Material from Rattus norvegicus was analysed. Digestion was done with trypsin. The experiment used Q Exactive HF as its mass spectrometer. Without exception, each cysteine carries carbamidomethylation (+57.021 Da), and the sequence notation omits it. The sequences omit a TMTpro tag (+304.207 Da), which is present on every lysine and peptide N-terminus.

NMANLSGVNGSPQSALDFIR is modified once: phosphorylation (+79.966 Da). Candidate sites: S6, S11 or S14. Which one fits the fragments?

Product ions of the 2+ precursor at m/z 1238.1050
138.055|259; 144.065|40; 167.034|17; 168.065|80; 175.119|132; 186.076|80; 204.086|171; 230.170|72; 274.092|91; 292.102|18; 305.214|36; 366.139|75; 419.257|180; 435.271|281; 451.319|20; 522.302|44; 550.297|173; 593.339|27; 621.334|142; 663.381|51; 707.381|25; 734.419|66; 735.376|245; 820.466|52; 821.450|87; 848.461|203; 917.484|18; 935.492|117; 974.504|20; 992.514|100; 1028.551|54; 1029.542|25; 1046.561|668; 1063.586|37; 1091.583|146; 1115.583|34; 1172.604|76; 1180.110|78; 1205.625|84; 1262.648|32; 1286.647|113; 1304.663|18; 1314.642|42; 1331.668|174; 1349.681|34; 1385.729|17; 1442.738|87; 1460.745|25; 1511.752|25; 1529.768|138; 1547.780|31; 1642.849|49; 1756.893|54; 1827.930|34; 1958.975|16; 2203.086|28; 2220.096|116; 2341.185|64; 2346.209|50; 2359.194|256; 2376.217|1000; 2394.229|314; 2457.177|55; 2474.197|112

The site of modification is S11; the peptide is NMANLSGVNGS(+79.97)PQSALDFIR. The fragment evidence, y7 at 821.450 and y9 at 1046.561, agrees with S11 but not with S14. Putting the modification on S11 matches b6 at 935.492, b7 at 992.514 and b8 at 1091.583; putting it on S6 does not.

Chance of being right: 0.99
Ion assignments: 1046.561 (y9) | 435.271 (y3) | 735.376 (b4) | 848.461 (b5) | 419.257 (b1) | 1331.668 (b11-H3PO4) | 550.297 (b2) | 1091.583 (b8) | 621.334 (b3) | 1529.768 (y15-H3PO4) | 175.119 (y1) | 935.492 (b6) | 1286.647 (y12-H3PO4) | 992.514 (b7) | 821.450 (y7) | 1442.738 (y14-H3PO4) | 1205.625 (b9) | 1172.604 (y11-H3PO4) | 734.419 (y6) | 1028.551 (y9-H2O) | 1756.893 (y17-H3PO4) | 820.466 (a5) | 663.381 (y5) | 1642.849 (y16-H3PO4) | 522.302 (a2) | 1063.586 (a8) | 305.214 (whole tag) | 1827.930 (b16-H3PO4) | 1115.583 (y10-H3PO4) | 1262.648 (b10) | 593.339 (a3) | 707.381 (a4) | 1029.542 (y9-NH3) | 974.504 (b7-H2O) | 917.484 (b6-H2O) | 1958.975 (y19-H3PO4)